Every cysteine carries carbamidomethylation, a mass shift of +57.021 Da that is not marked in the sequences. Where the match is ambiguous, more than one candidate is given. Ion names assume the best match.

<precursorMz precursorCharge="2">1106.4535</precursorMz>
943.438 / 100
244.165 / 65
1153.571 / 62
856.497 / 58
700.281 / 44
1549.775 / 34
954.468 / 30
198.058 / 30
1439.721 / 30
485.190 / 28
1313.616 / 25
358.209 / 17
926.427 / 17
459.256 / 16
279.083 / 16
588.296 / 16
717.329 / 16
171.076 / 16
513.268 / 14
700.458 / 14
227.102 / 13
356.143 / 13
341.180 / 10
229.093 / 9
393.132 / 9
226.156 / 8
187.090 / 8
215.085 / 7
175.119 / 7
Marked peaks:
244.17: y2+ +PK
358.21: y3+ +N
459.26: y4+ +T
588.30: y5+ +E
943.44: y8+ +PEE
1153.57: y10+ +PL
1313.62: y11+ +C
279.08: b2+ +MM[+15.9949]
226.16: y2-H2O+
341.18: y3-NH3+
215.09: b2-CH4SO+
227.10: internal PE
229.09: internal NN
356.14: internal PEE
485.19: internal PEEE
700.28: internal PEEETN
Possible identities:
1. MM[+15.9949]NNNYDCPLPEEETNPK [50%]
2. M[+15.9949]MNNNYDCPLPEEETNPK [50%]
The peaks do not settle the modification site.
Taxon: Homo sapiens

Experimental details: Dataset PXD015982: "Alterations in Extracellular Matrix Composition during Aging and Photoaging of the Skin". The sample was prepared from Homo sapiens. Cleavage enzyme: trypsin. The instrument was LTQ Orbitrap Velos.